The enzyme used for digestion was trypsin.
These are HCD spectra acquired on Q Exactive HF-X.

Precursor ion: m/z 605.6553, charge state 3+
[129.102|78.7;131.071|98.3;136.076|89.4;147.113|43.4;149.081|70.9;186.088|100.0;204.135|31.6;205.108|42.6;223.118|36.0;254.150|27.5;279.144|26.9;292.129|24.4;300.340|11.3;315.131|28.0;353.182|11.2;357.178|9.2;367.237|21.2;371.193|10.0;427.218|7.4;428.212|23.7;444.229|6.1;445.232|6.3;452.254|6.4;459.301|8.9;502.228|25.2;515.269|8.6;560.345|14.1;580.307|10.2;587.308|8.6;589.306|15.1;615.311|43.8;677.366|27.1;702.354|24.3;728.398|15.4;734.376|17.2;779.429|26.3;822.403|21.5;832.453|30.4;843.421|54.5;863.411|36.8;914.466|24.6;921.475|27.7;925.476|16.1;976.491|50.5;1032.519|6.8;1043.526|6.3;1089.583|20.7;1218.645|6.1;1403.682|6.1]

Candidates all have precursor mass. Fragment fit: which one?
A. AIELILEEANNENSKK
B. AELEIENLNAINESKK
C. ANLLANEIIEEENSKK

C, sequence ANLLANEIIEEENSKK. A count of matched b and y ions gives 1 for A, 2 for B and 9 for C.

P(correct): 99%
Fragment assignments:
129.102 y1-H2O
147.113 y1
186.088 b2
315.131 internal ANE
357.178 internal NEI
428.212 internal LANE
580.307 b6-NH3
587.308 y5-H2O
702.354 y12^2
734.376 y6
863.411 y7
976.491 y8
1089.583 y9
1218.645 y10
1403.682 y12